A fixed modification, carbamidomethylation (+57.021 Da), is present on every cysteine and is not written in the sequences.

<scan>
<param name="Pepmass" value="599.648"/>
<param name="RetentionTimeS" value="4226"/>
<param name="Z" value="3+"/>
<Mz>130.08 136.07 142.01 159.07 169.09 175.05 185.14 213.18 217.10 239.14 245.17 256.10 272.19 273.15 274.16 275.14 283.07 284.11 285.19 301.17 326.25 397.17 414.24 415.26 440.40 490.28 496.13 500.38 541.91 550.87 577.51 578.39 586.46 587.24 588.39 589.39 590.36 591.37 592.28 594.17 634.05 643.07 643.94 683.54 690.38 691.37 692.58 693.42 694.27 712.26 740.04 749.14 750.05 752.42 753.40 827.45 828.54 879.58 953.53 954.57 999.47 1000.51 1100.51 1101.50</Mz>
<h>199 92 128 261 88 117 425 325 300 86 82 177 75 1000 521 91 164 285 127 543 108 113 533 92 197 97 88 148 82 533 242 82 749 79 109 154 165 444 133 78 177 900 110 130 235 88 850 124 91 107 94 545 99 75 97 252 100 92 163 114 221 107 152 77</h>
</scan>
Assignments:
a2 273.15
y12++ 643.07
y13++ 692.58
y11++ 586.46
y14++ 749.14
b2 301.17
b3 414.24
y10++ 550.87
y2 274.16
y5 591.37
b2-NH3 284.11
imm. W 159.07
y7 827.45
y6 690.38
y9 999.47
b2-H2O 283.07
y10 1100.51
y9++ 500.38
y5 isotope 592.28
y13-H2O++ 683.54
y1 175.05
b3-NH3 397.17
y9 isotope 1000.51
y7 isotope 828.54
y4 490.28
b14-H2O++ 753.40
y14-H2O++ 740.04
b3 isotope 415.26
y6 isotope 691.37
y10 isotope 1101.50
First choice: NWIVIATGDHVTSEVR (0.99)
Theoretical neutral mass: 1795.9217 Da | Intensity explained: 67% | Cleavages seen: 12 of 15 | Observed mass: 1795.922 Da | Stretches of unproven order: N1-W2, G8-D9, S13-E14

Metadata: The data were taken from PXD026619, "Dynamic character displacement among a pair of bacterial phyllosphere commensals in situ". Organisms in this study: Rhizobium sp. Leaf68 and Sphingomonas sp. Leaf257. Digestion was done with trypsin. Spectra from Orbitrap Fusion, fragmentation method HCD. The fragment scans are low resolution (about ±0.5 m/z).